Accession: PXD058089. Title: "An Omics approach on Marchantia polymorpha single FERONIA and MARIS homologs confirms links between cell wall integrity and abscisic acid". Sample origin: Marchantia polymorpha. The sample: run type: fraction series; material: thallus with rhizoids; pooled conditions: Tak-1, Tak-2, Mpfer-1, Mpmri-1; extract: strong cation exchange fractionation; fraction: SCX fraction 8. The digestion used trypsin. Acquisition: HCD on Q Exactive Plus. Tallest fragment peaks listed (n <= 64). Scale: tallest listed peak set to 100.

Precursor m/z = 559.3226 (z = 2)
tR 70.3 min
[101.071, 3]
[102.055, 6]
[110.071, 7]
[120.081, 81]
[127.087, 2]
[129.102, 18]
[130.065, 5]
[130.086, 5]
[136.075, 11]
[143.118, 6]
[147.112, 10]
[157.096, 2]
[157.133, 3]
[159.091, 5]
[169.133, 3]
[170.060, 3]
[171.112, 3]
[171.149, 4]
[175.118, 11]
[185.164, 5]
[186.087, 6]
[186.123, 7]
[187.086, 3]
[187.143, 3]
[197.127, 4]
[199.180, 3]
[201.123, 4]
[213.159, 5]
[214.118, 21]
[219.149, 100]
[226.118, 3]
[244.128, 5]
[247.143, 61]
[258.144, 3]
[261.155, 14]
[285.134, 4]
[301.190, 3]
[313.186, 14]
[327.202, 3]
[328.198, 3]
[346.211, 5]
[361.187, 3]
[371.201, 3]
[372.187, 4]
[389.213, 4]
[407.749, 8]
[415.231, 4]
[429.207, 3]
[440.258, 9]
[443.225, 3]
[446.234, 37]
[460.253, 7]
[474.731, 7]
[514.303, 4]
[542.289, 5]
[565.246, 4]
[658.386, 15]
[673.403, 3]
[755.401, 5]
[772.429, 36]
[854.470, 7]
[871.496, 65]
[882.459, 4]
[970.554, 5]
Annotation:
| m/z | ion |
|---|---|
| 101.071 | Imm-Q |
| 120.081 | Imm-F |
| 129.102 | y1-H2O |
| 130.086 | y1-NH3 |
| 143.118 | internal-LG-CO |
| 147.112 | y1 |
| 171.112 | internal-LG |
| 185.164 | internal-VL-CO |
| 186.087 | internal-GQ |
| 186.123 | internal-VN-CO |
| 213.159 | internal-VL |
| 214.118 | internal-VN |
| 219.149 | a2 |
| 244.128 | y2-NH3 |
| 247.143 | b2 |
| 261.155 | y2 |
| 313.186 | internal-VVN |
| 327.202 | internal-NVL |
| 328.198 | b3-H2O |
| 346.211 | b3 |
| 371.201 | y3-H2O |
| 372.187 | y3-NH3 |
| 389.213 | y3 |
| 429.207 | y4-NH3 |
| 443.225 | b4-NH3 |
| 446.234 | y4 |
| 460.253 | b4 |
| 658.386 | y6 |
| 755.401 | y7-NH3 |
| 772.429 | y7 |
| 854.470 | y8-NH3 |
| 871.496 | y8 |
ID: FVVNVLGQNK
Estimated probability: 0.99
Formula: C51H84N14O14; Calculated monoisotopic mass: 1116.6291 Da; Precursor mass error: +1.3 ppm; Explained intensity: 79%; Cleavages seen: 7 of 9; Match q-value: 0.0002; Measured neutral mass: 1116.631 Da